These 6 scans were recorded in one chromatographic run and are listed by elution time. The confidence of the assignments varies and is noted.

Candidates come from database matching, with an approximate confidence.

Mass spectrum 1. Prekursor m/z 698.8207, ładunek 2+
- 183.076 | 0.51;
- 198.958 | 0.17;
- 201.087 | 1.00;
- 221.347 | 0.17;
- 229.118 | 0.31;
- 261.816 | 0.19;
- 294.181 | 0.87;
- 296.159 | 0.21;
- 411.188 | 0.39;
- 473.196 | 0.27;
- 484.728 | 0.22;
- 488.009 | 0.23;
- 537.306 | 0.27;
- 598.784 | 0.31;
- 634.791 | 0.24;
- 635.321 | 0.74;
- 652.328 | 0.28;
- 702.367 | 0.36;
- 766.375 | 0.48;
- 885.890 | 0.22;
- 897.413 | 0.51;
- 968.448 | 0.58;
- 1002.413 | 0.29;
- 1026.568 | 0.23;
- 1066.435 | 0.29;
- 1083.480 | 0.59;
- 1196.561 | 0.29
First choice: EAIDAMNDKDFK
Confidence: 0.90
Also possible: -
Elemental formula: C59H93N15O22S
Observed mass: 1395.627 Da
Order not fixed by the main ion series: E1-A2, K9-D10, F11-K12
Explained peaks:
b2-H2O 183.08
b2 201.09
ID internal 229.12
y2 294.18
b3-H2O 296.16
b4-H2O 411.19
NDKD internal 473.20
y8 2+ 484.73
y4 537.31
y10 2+ 598.78
y5 652.33
y6 766.38
y7 897.41
y8 968.45
y9 1083.48
y10 1196.56

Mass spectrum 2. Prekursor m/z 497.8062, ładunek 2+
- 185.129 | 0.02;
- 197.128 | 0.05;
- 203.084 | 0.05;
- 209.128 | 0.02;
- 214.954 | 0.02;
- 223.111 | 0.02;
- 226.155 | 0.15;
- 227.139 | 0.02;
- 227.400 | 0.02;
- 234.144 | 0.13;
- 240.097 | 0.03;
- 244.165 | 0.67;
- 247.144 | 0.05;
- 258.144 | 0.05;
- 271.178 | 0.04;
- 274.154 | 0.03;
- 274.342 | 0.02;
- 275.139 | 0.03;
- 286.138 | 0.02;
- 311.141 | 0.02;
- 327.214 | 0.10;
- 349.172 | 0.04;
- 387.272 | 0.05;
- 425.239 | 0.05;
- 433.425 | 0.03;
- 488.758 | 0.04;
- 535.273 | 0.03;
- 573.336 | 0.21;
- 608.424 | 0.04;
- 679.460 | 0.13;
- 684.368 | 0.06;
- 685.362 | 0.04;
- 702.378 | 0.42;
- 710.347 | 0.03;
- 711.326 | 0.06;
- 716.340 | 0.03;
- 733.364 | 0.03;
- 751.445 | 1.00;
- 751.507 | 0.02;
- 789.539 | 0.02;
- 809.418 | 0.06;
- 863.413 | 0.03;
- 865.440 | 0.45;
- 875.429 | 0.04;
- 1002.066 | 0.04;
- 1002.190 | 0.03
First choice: GIRPVIDPK
Confidence: 0.65
Also possible: -
Observed mass: 993.598 Da
Explained peaks:
y2-H2O 226.16
y2-NH3 227.14
y2 244.17
b3 327.21
PVID internal 425.24
b7 751.45

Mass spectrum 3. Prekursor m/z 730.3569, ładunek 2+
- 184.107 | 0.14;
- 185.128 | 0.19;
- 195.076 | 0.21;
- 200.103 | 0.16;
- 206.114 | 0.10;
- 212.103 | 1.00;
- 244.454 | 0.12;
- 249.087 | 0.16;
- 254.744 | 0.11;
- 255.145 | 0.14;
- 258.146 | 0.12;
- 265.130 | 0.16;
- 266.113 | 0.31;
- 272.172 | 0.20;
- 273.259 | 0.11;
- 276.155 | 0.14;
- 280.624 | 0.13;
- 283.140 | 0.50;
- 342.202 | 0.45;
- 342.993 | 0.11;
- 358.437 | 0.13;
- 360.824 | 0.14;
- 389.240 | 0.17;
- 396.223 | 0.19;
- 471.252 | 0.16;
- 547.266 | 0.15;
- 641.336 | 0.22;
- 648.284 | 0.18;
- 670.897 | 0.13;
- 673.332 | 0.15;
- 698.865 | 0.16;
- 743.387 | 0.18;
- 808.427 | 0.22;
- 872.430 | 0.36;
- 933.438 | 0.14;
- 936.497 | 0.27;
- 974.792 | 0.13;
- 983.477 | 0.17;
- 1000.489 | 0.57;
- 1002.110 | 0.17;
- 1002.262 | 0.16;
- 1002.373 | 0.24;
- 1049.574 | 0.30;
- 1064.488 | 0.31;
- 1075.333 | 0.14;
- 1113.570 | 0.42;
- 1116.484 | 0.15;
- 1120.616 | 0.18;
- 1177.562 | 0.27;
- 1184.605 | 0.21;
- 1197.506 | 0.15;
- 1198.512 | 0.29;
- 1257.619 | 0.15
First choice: NPALQEM[+15.9949]IM[+15.9949]GAPR
Confidence: 0.99
Also possible: -
Elemental formula: C60H102N18O20S2
Observed mass: 1458.699 Da
Order not fixed by the main ion series: Q5-I8, M9-A11, P12-R13
Explained peaks:
a2 184.11
b2-NH3 195.08
b2 212.10
a3 255.15
b3-H2O 265.13
b3-NH3 266.11
y2 272.17
b3 283.14
b4 396.22
y5 547.27
y12-CH4SO 2+ 641.34
y12 2+ 673.33
y7-CH4SO 743.39
y8-CH4SO 872.43
y9-CH4SO 1000.49
y9 1064.49
y10-CH4SO 1113.57
y10 1177.56
y11-CH4SO 1184.61

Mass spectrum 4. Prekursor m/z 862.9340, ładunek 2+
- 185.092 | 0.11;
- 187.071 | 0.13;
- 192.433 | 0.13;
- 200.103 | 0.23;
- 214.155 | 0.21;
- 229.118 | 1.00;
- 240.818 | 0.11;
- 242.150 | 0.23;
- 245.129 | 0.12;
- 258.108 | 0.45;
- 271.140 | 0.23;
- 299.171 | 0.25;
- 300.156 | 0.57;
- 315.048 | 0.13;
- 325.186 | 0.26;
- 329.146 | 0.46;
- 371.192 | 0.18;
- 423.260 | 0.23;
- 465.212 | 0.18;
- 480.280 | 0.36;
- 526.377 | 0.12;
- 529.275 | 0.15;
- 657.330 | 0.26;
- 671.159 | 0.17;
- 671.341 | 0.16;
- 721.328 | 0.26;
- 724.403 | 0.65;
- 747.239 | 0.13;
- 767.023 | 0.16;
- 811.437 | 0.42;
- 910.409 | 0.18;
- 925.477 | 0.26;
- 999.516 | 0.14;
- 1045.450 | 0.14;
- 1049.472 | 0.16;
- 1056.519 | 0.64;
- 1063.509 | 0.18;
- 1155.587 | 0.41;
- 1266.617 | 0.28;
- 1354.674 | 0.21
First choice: IDAAAQVMNSPFGYLK
Confidence: 0.99
Also possible: -
Elemental formula: C78H121N19O23S
Observed mass: 1723.853 Da
Order not fixed by the main ion series: I1-D2, A5-Q6, P11-F12, Y14-K16
Explained peaks:
SP internal 185.09
DA internal 187.07
AQ internal 200.10
b2 229.12
PF internal 245.13
DAA internal 258.11
AAQ internal 271.14
AQV internal 299.17
b3 300.16
DAAA internal 329.15
b4 371.19
y3 423.26
PFGY internal 465.21
y4 480.28
y6 724.40
y7 811.44
y8 925.48
y9 1056.52
y10 1155.59
y11-NH3 1266.62
y12 1354.67

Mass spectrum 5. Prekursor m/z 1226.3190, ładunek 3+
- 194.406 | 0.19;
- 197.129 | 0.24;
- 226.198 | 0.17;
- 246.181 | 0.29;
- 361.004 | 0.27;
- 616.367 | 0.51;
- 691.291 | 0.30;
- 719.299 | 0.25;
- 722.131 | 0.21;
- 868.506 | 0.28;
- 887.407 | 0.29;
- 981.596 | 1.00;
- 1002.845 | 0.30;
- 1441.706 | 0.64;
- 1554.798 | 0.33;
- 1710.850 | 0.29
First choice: KVLLEEVGLPFSEETPVVGVIGSFDQYQGAEIVK
Confidence: 0.60
Also possible: -
Observed mass: 3675.935 Da
Explained peaks:
PV internal 197.13
y2 246.18
y6 616.37
PFSEET internal 691.29
b8 868.51
b9 981.60
y13 1441.71
y14 1554.80
y16 1710.85

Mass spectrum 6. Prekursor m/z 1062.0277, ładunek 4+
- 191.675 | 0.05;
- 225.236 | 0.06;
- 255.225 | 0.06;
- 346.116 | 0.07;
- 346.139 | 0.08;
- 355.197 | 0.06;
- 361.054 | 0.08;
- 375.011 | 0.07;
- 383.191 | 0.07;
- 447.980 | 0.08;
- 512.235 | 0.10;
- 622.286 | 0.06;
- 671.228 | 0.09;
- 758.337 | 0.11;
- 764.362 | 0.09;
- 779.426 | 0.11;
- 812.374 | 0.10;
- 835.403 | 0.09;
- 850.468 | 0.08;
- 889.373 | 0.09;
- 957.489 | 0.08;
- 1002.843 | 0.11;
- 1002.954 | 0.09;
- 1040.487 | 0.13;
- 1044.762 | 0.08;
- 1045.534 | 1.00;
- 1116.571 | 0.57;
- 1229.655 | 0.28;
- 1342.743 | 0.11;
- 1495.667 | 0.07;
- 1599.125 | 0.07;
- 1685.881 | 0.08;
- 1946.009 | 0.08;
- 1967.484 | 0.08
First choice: TTDVTGSVTLPEGVEM[+15.9949]VMPGDNLSIDVELIAPIAMEESLR
Confidence: 0.30
Also possible: TTDVTGSVTLPEGVEMVM[+15.9949]PGDNLSIDVELIAPIAMEESLR (prob. 0.30)
These differ only in where the modification sits.
Observed mass: 4244.082 Da
Explained peaks, taking the likeliest candidate:
PEGV internal 383.19
PEGVE internal 512.24
y6 764.36
y7 835.40
b10-H2O 957.49
y9 1045.53
y10 1116.57
y11 1229.66
y12 1342.74
y15 1685.88

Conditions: Source species: Chlorobaculum tepidum TLS. Conditions of this sample: material: whole cell lysate; time: 40 hours post incubation. Digest: trypsin. Fragmentation type: HCD.